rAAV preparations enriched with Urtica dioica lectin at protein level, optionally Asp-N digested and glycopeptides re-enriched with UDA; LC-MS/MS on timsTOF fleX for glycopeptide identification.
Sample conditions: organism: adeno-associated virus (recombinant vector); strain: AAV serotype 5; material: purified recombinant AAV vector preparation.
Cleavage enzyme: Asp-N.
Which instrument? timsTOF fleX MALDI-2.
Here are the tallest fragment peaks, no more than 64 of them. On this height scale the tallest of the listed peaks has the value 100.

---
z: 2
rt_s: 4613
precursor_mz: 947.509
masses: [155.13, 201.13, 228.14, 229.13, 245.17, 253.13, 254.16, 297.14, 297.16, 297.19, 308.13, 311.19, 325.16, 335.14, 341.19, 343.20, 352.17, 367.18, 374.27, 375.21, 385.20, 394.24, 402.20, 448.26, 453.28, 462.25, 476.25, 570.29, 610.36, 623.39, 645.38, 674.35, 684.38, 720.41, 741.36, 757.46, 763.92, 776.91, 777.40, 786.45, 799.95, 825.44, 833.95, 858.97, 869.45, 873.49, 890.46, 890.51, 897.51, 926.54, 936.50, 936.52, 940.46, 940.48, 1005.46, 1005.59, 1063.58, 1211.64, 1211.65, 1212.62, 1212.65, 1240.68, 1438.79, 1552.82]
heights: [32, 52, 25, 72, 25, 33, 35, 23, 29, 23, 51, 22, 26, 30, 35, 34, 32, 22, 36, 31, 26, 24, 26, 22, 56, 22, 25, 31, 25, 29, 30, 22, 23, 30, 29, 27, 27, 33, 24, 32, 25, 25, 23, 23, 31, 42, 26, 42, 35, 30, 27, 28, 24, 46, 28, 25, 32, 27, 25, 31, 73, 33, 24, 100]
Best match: DLINNLGTIAKSGTKAFM 0.99
PTMs: none
Molecular formula: C83H140N22O26S
Monoisotopic mass: 1893.0030 Da
Explained intensity: 20%
Backbone bonds with an ion: 9 of 17
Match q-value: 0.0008
Marked peaks:
b5: 570.29
y7: 741.36
b15^2: 763.92
y15^2: 776.91
y8: 869.45
b9-H2O: 936.52
y9: 940.48
y12: 1211.65
b12: 1240.68
y14: 1438.79
y15: 1552.82